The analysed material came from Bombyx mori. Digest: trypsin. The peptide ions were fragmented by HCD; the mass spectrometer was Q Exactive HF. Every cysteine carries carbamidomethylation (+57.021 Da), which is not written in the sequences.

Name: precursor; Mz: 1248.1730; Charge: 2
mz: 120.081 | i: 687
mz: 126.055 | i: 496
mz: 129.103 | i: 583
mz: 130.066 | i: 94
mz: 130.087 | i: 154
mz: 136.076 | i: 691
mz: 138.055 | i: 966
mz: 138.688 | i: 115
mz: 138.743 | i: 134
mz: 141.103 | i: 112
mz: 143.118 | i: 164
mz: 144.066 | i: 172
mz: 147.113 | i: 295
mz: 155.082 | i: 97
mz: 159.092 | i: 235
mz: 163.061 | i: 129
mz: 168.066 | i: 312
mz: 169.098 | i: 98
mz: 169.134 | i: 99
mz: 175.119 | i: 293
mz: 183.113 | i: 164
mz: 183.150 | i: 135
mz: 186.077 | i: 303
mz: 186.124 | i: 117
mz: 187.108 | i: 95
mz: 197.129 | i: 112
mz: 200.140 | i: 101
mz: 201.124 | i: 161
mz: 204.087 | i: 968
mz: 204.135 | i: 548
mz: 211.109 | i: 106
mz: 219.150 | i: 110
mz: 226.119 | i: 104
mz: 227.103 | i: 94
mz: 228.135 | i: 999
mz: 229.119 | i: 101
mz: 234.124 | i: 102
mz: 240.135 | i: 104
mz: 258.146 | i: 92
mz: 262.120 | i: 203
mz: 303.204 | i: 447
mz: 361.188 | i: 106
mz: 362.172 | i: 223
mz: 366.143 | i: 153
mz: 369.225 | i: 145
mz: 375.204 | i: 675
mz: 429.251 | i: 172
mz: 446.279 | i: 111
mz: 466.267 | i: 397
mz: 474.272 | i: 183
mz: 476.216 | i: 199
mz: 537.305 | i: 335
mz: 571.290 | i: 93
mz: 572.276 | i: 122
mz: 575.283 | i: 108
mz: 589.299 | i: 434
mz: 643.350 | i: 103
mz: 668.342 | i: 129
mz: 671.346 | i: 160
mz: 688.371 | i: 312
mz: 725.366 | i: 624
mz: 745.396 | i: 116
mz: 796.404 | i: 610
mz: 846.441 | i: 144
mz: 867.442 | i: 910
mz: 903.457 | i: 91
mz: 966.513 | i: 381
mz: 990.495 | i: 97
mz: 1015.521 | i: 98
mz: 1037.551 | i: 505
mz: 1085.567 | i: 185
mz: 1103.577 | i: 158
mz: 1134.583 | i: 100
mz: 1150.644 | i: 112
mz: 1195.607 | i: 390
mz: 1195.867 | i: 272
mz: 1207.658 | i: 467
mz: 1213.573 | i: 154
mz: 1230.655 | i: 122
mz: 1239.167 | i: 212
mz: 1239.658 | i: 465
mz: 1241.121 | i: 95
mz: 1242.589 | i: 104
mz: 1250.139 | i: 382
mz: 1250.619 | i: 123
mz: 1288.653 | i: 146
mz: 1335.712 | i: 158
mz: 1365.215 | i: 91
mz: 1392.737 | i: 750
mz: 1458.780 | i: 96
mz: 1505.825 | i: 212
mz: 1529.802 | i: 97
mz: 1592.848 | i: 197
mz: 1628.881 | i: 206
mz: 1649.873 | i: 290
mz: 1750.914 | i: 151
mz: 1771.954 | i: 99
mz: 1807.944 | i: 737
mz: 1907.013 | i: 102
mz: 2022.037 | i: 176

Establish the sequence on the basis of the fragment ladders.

Charge 2+ and m/z 1248.1730 put the neutral mass of the precursor at 2494.331 Da.

y-ion series, C-terminus onward, starting at 19.018 (water plus a proton):
y1 147.113: +128.095 = K
y2 204.135: +57.022 = G
y3 303.204: +99.069 = V
y4 466.267: +163.063 = Y
y5 537.305: +71.038 = A
y6 668.342: +131.037 = M
y7 725.366: +57.024 = G
y8 796.404: +71.038 = A
y9 867.442: +71.038 = A
y10 966.513: +99.071 = V
y11 1037.551: +71.038 = A
y12 1150.644: +113.093 = L/I
y13 1207.658: +57.014 = G
y14 1335.712: +128.054 = Q
y15 1392.737: +57.025 = G
y16 1505.825: +113.088 = L/I
y17 1592.848: +87.023 = S
y18 1649.873: +57.025 = G
y19 1750.914: +101.041 = T
y20 1807.944: +57.030 = G
y21 1907.013: +99.069 = V
y22 2022.037: +115.024 = D
From the end of the y ladder to the whole peptide (MH+): 473.30 = an unread stretch

The b ions, taken from the N-terminus, build up from a proton (1.007):
b2 228.135: +227.128 = a gap consistent with A + R, or L/I + N, or Q + V
b3 375.204: +147.069 = F
b4 474.272: +99.068 = V
b5 589.299: +115.027 = D
b6 688.371: +99.072 = V
b7 745.396: +57.025 = G
b8 846.441: +101.045 = T
b9 903.457: +57.016 = G
b10 990.495: +87.038 = S
b11 1103.577: +113.082 = L/I
b13 1288.653: +185.076 = a gap consistent with A + N, or G + Q
b? 1529.802: +241.149 = a gap consistent with L/I + Q
b? 1628.881: +99.079 = V

That gives [gap 227.128]FVDVGTGSLGQGLAVAAGMAYVGK; these steps do not settle the rest. L = Leu or Ile.

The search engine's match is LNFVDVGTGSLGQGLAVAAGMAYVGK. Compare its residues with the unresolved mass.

227.128: LN, 227.127 by calculation
Calculated mass 2494.289 Da; observed 2494.331 Da.

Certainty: 0.99
Annotation: immonium F at 120.08; y1-18 at 129.10; y1-17 at 130.09; immonium Y at 136.08; y1 at 147.11; int SL-18 at 183.11; y2-18 at 186.12; y2-17 at 187.11; a2 at 200.14; int SL at 201.12; y2 at 204.14; b2-17 at 211.11; b2 at 228.14; int NF-28 at 234.12; int VGT-18 at 240.14; int VGT at 258.15; int NF at 262.12; y3 at 303.20; int NFV at 361.19; int FVD at 362.17; b3 at 375.20; a4 at 446.28; y4 at 466.27; b4 at 474.27; int NFVD at 476.22; y5 at 537.31; b5-18 at 571.29; b5-17 at 572.28; b5 at 589.30; y6 at 668.34; b6-17 at 671.35; b6 at 688.37; y7 at 725.37; b7 at 745.40; y8 at 796.40; b8 at 846.44; y9 at 867.44; b9 at 903.46; y10 at 966.51; b10 at 990.50; y11 at 1037.55; b11-18 at 1085.57; b11 at 1103.58; y24(2+) at 1134.58; y12 at 1150.64; y13 at 1207.66; b13 at 1288.65; y14 at 1335.71; y15 at 1392.74; b15 at 1458.78; y16 at 1505.83; b16 at 1529.80; y17 at 1592.85; b17 at 1628.88; y18 at 1649.87; y19 at 1750.91; y20 at 1807.94; y21 at 1907.01; y22 at 2022.04